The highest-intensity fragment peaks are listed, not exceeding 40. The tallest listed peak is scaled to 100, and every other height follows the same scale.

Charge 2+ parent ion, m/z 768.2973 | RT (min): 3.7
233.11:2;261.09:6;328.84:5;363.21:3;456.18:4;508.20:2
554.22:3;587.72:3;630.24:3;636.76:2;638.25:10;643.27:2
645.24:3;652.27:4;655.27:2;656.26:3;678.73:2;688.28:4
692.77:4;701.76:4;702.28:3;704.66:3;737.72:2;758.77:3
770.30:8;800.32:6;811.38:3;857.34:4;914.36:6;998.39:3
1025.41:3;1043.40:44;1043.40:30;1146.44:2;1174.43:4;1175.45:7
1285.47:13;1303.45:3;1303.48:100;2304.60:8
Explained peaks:
233.11  y2 +VD
554.22  b5
655.27  b6 +T
770.30  b7 +D
857.34  b8 +S
914.36  b9 +G
1043.40  b10 +E
1174.43  b11 +M
587.72  b11++
1303.48  b12 +E
702.28  y13-H2O++
638.25  b6-NH3
1025.41  b10-H2O
1285.47  b12-H2O
692.77  b13-H2O++
1146.44  a11
261.09  int(EM)
Candidate peptides:
- (+57.02)-GSSQHTDSGEMEVD - tentative
- GSSQH(+57.02)TDSGEMEVD - speculative
Observed mass: 1534.580 Da

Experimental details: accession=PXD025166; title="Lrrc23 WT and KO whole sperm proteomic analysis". In terms of species, the sample is from Mus musculus. Recorded for this sample: material: sperm; genotype: wild type; extract: urea lysate, trypsin digest. The peptides result from digestion with trypsin. The instrument in this experiment was timsTOF Pro.